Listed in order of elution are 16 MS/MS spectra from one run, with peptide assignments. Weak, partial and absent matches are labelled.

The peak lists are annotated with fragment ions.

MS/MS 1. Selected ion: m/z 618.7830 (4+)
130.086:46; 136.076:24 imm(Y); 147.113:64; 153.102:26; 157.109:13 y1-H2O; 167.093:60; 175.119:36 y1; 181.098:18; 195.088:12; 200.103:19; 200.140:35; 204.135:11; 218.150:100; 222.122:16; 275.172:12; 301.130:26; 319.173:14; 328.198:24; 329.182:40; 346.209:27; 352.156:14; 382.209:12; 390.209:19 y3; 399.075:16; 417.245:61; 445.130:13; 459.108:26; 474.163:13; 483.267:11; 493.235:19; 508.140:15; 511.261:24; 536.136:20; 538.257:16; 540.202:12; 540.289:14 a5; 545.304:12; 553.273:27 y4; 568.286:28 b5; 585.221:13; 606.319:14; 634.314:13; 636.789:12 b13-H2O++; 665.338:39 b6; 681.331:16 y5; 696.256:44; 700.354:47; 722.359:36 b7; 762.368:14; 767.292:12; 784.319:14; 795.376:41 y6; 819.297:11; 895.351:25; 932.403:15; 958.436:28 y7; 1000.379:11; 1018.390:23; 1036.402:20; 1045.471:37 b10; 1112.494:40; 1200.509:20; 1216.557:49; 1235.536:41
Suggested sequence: (cam)-RPGAEPGHEGSTGHSYNQYSQR
Confidence: 15%
Other candidates: RPGAEPGHEGSTGH(cam)SYNQYSQR [15%]; RPGAEPGH(cam)EGSTGHSYNQYSQR [5%]

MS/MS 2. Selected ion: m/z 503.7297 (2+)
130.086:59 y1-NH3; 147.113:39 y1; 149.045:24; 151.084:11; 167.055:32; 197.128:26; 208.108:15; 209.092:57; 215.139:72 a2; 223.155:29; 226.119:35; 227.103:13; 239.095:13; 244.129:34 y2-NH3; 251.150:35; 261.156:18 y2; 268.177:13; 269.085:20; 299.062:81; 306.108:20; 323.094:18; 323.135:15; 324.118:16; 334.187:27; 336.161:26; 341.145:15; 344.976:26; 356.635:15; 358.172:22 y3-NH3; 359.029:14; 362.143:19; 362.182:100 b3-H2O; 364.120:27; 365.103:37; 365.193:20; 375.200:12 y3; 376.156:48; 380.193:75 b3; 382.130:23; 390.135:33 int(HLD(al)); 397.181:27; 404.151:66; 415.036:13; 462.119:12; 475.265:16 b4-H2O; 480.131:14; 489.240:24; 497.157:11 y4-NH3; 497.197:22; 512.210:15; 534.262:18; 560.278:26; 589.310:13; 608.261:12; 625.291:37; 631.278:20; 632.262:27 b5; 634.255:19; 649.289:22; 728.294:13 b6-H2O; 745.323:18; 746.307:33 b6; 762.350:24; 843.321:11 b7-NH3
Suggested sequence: ELHLDNNK with an aluminium ion in place of three protons (+23.958 Da); the site is not settled
Confidence: 90%

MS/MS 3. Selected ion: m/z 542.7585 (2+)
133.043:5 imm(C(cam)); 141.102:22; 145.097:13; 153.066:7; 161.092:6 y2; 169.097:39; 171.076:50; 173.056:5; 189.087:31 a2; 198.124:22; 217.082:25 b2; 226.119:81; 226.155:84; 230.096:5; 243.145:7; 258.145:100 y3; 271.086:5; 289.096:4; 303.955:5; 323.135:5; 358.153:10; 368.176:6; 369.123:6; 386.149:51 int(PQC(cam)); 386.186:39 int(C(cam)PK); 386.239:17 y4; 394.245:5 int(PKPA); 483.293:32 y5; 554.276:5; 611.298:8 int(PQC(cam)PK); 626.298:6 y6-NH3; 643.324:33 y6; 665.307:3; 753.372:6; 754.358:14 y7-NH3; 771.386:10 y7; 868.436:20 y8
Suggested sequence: TDPQC(cam)PKPAA
Confidence: 99%
Mods: carbamidomethylation on C5
Monoisotopic mass: 1083.5019 Da
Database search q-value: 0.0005
Source protein: Complement C3 (C3, F7BTW7)
Protein's organism: Equus caballus

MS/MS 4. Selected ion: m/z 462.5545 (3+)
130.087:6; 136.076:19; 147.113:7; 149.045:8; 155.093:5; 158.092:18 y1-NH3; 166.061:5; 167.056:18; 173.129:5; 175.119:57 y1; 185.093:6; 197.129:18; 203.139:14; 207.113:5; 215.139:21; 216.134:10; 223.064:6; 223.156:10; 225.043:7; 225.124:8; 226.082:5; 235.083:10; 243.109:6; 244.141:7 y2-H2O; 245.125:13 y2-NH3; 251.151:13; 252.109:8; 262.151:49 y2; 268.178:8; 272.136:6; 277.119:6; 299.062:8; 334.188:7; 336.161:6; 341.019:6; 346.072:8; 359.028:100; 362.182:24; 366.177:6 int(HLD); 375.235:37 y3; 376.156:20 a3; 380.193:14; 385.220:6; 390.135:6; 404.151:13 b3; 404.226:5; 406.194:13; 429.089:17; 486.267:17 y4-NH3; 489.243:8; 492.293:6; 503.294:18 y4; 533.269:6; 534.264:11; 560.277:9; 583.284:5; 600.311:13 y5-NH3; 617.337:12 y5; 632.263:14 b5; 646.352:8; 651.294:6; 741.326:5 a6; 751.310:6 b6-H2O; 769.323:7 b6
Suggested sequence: ELHLDHNQISR + an aluminium ion in place of three protons (+23.958 Da) (site open)
Confidence: 90%
Source protein: Fibromodulin (FMOD, A0A9L0QXV6)
Protein's organism: Equus caballus

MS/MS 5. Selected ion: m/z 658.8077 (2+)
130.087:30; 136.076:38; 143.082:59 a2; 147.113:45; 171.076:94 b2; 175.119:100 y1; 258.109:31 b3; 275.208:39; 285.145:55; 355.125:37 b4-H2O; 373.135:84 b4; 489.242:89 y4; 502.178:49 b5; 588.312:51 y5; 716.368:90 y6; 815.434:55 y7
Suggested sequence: (+26)-SGSDEVQVGQER
Confidence: 90%
Mods: an acetaldehyde adduct on the N-terminus
Monoisotopic mass: 1315.6004 Da
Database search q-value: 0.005
Source protein: Complement C3 (C3, A0A9L0RG95)
Protein's organism: Equus caballus

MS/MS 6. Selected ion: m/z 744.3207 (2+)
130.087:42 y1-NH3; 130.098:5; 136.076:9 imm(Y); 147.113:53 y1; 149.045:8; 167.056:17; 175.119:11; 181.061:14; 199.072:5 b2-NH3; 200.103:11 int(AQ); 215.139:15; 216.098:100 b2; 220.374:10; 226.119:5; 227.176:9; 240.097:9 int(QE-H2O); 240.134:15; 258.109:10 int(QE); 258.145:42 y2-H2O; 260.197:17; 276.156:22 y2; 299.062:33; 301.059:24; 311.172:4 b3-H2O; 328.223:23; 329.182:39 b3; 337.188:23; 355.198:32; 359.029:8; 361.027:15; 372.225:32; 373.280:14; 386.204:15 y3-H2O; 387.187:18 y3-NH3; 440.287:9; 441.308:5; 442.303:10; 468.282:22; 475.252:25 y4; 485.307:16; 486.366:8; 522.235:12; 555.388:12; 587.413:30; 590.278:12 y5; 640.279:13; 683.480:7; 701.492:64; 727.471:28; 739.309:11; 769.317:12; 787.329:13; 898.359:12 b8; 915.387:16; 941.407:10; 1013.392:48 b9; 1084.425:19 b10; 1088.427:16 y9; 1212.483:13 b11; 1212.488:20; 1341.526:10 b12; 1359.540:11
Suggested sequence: SQLAPYAEDAQEK and a calcium ion in place of two protons (+37.947 Da), position not fixed by the fragments
Confidence: 90%
Source protein: Apolipoprotein A-IV (APOA4, F6RZ27)
Protein's organism: Equus caballus

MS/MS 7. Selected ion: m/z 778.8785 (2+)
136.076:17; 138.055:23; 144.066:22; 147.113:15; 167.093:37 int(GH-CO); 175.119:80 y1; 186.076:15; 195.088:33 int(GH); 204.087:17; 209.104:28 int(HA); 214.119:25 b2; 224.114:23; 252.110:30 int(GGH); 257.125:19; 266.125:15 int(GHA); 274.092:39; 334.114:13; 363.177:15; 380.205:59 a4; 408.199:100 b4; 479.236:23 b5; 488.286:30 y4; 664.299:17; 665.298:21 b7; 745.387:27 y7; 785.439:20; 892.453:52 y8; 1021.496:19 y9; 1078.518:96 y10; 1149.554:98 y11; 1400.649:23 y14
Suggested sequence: (cam)-VGGHAGEFGAEALER
Confidence: 70%

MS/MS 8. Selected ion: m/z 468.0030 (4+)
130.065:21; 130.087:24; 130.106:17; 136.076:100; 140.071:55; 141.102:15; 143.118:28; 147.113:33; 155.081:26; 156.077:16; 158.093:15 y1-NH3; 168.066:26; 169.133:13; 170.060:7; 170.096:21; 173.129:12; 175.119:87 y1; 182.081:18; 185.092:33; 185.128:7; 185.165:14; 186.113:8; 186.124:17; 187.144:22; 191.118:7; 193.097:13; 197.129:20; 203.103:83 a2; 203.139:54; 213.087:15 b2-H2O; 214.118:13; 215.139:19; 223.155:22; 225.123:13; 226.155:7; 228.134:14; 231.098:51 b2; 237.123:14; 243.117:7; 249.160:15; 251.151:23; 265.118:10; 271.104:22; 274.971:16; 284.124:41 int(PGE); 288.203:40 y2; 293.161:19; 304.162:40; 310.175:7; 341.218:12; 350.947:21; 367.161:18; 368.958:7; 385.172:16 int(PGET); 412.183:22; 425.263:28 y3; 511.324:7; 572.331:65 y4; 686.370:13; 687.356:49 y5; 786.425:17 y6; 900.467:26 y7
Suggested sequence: TELKPGETLNVN(deam)FHLR
Confidence: 98%
Mods: deamidation on N12
Monoisotopic mass: 1867.9792 Da
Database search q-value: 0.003
Source protein: Complement C3 (C3, A0A9L0RG95)
Protein's organism: Equus caballus

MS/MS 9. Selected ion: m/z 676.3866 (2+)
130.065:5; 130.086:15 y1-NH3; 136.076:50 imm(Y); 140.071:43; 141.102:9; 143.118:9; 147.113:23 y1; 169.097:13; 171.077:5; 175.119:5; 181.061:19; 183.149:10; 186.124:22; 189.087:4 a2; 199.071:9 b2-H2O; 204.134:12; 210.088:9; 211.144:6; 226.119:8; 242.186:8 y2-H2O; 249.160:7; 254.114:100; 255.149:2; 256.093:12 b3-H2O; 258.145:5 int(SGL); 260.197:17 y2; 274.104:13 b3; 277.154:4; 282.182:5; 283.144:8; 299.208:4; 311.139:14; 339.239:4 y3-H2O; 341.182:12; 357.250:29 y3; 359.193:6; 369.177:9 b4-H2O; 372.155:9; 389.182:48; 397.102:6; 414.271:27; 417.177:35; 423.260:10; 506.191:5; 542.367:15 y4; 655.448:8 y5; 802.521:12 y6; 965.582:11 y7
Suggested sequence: ESGLYFIK(cam)PLK
Confidence: 75%

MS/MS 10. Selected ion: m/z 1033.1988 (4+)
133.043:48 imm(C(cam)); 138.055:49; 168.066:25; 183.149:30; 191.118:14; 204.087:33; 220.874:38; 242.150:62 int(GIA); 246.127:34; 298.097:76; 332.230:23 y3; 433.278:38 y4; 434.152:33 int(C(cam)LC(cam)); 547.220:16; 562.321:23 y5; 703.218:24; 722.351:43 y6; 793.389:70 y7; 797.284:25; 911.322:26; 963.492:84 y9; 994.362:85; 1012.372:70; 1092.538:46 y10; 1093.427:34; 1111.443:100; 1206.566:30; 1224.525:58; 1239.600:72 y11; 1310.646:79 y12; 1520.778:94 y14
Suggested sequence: KC(cam)HPC(cam)QN(deam)GGTVIQM(ox)DGQC(cam)LC(cam)SC(cam)PIAFEGIAC(cam)ETGKK as its M+1 isotope
Confidence: 75%

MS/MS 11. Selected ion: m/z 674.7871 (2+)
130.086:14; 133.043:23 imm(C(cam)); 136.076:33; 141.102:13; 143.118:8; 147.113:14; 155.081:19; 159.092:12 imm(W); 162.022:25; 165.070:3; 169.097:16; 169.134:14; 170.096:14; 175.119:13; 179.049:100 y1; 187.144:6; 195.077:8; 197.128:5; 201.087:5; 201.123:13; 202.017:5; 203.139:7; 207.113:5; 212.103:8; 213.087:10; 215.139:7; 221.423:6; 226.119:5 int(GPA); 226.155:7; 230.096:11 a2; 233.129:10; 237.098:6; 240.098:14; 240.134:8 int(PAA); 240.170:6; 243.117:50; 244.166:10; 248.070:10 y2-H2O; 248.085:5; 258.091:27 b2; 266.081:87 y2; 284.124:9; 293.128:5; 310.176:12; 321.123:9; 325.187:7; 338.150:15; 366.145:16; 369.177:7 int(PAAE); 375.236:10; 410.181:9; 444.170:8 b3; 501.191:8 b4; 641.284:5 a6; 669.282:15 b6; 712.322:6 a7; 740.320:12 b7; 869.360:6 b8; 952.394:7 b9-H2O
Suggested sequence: PC(cam)WGPAAETLSC(cam)
Confidence: 99%
Mods: carbamidomethylation on C2 and carbamidomethylation on C12
Monoisotopic mass: 1347.5588 Da
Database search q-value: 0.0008
Source protein: Complement component C8 beta chain (C8B, A0A3Q2LBD1)
Protein's organism: Equus caballus

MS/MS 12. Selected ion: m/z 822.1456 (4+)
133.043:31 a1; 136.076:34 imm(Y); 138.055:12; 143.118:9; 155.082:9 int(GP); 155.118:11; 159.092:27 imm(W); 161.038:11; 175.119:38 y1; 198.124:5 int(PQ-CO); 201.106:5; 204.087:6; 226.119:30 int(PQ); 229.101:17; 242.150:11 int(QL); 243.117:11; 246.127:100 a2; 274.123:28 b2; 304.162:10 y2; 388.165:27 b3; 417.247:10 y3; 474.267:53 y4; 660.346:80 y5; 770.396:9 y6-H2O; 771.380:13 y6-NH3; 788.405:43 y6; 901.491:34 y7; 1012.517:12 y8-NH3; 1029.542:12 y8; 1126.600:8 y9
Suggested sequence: C(cam)LNYQQLHFLHVGSC(cam)QDGPQLQWGLER as its M+2 isotope
Confidence: 90%
Mods: carbamidomethylation on C1 and carbamidomethylation on C15
Monoisotopic mass: 3282.5451 Da
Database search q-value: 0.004
Source protein: Complement component C6 (C6, A0A5F5PZ48)
Protein's organism: Equus caballus

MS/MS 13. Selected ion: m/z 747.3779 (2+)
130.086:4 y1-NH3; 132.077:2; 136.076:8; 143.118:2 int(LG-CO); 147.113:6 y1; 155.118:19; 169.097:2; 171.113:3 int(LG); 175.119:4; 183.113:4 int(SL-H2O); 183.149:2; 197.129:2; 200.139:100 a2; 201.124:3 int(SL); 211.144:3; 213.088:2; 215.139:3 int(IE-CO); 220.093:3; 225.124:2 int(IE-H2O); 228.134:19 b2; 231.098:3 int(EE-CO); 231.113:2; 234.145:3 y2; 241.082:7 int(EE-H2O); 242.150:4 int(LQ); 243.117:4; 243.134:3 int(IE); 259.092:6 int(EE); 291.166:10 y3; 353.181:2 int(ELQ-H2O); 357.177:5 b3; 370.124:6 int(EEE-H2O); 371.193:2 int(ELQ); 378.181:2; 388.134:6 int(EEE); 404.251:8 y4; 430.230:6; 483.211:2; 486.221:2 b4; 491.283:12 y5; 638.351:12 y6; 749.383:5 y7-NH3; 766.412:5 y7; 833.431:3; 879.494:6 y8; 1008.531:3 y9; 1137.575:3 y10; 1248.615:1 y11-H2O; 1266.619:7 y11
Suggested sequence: (cam)-GIEEELQFSLGSK
Confidence: 70%

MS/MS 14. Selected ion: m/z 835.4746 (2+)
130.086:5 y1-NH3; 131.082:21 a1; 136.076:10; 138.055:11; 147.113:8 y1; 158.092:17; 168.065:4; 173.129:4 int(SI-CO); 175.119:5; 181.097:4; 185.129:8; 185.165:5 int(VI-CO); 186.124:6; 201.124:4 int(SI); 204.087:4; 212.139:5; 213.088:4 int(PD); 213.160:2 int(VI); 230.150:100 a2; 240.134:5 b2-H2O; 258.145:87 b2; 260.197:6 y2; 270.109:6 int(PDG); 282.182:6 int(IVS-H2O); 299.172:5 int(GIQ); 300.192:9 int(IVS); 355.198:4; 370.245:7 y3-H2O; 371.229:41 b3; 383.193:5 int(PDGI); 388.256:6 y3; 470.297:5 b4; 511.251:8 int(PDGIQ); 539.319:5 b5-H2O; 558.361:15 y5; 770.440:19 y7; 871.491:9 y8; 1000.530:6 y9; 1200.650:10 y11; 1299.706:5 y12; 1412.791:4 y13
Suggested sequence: (cam)-TVIVSIETPDGIQIK
Confidence: 70%

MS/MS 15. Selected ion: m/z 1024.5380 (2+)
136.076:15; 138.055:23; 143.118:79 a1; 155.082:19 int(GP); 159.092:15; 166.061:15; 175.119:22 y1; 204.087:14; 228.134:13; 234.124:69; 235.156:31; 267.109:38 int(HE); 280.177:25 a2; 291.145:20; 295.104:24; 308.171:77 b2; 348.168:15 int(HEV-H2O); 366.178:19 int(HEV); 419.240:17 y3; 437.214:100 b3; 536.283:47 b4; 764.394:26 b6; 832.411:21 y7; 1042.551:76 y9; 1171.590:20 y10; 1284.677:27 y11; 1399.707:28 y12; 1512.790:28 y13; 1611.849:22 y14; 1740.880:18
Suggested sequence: (cam)-IHEVLDLEPLGPVC(cam)PFR
Confidence: 55%
Other candidates: IH(cam)EVLDLEPLGPVC(cam)PFR [15%]

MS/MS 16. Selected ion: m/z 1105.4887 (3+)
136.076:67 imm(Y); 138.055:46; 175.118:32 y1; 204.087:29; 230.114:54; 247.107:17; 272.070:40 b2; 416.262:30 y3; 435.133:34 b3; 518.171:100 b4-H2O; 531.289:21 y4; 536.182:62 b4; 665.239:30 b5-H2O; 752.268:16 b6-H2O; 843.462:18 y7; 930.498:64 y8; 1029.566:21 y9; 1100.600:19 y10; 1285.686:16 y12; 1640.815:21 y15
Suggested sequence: C(cam)Q(-nh3)YTFSVASPSESSC(cam)PEEGQAVSAIQDLQR
Confidence: 40%

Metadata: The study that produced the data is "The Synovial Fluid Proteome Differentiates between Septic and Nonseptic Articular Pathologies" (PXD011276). Sample origin: Equus caballus. Proteins were subjected to digestion with trypsin. Measured on Q Exactive.